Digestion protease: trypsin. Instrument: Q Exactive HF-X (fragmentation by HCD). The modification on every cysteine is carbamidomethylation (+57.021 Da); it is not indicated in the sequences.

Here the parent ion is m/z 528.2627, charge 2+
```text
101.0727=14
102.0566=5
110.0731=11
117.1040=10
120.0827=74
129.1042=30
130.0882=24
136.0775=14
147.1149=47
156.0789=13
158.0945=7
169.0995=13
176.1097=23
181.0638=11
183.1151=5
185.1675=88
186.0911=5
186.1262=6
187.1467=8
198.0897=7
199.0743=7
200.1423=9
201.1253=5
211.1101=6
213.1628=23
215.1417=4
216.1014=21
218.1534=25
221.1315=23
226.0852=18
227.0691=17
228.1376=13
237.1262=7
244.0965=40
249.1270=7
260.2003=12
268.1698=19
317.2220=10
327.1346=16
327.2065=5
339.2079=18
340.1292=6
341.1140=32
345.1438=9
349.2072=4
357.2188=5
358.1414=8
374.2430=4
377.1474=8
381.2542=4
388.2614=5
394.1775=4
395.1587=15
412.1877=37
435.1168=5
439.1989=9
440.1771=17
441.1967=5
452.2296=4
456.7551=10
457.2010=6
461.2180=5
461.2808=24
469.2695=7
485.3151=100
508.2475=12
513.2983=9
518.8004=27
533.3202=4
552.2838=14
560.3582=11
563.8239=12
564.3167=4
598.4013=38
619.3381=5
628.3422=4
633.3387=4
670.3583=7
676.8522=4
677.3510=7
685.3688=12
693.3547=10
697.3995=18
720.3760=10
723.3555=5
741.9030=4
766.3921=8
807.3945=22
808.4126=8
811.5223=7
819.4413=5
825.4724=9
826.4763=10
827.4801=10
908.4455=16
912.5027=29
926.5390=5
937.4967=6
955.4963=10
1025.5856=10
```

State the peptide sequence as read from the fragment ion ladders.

From precursor m/z 528.2627 and charge 2+, the neutral mass comes to 1054.511 Da.

The y ladder begins at 19.018 (water plus a proton) and is read from the C-terminus:
y1 147.1149: +128.0971 = K
y2 260.2003: +113.0854 = L/I
y4 533.3202: +273.1199 = a gap that fits C(+57.02) + L/I, or S + W (order open)
y5 693.3547: +160.0345 = C(+57.02)
y6 807.3945: +114.0398 = N
y7 908.4455: +101.0510 = T
Last y ion to whole peptide (MH+): 147.07 = F

From these steps alone: FTNC{273.1199}LK. Read L as L or I.

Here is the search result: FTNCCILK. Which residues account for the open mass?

273.1199 = C(+57.02)I (calculated 273.115)
Peptide mass: 1054.494 Da (calculated).

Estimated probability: 99%
Annotation: 120.0827 is imm F, 129.1042 is y1-18, 130.0882 is y1-17, 147.1149 is y1, 221.1315 is a2, 249.1270 is b2, 260.2003 is y2, 533.3202 is y4, 693.3547 is y5, 807.3945 is y6, 908.4455 is y7
Looks chimeric with: QDNVIPAVAK, charge 2, m/z 527.81; its peaks: 218.1534 is y2, 244.0965 is b2, 317.2220 is y3, 358.1414 is b3, 388.2614 is y4, 485.3151 is y5, 598.4013 is y6, 926.5390 is y9